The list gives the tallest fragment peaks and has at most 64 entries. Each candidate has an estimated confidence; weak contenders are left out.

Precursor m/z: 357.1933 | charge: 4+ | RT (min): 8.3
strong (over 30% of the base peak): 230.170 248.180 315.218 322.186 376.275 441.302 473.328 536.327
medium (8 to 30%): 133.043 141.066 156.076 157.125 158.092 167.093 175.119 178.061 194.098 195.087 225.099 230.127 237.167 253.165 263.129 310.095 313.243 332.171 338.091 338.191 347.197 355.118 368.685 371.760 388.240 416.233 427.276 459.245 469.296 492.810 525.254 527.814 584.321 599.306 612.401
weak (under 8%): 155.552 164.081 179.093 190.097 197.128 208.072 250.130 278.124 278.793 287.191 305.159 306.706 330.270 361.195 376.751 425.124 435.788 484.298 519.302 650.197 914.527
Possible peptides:
  C[+57.0215]GHSNQLRPK[+229.1629]	almost certain, 99%
Formula: C56[13C]4H101N20[15N]O17S
Error: -4.8 ppm
Matched intensity: 39%
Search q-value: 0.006
Protein: Ubiquitin-ribosomal protein eL40z fusion protein (RPL40A, B9DHA6)
Organism: Arabidopsis thaliana
Neutral mass: 1424.744 Da
Peak labels: 230.170 = intact tag; 473.328 = y2; 536.327 = y7^2; 376.275 = y1; 315.218 = y3^2; 427.276 = y5-NH3^2; 371.760 = y4^2; 237.167 = y2^2; 527.814 = y7-NH3^2; 178.061 = b3^2; 612.401 = y3-NH3; 133.043 = a1; 492.810 = y6^2; 355.118 = b3; 435.788 = y5^2; 306.706 = y3-NH3^2; 484.298 = y6-NH3^2

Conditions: Sample from Arabidopsis thaliana. Proteins were cut into peptides with trypsin. MS/MS on Q Exactive, fragmentation by HCD.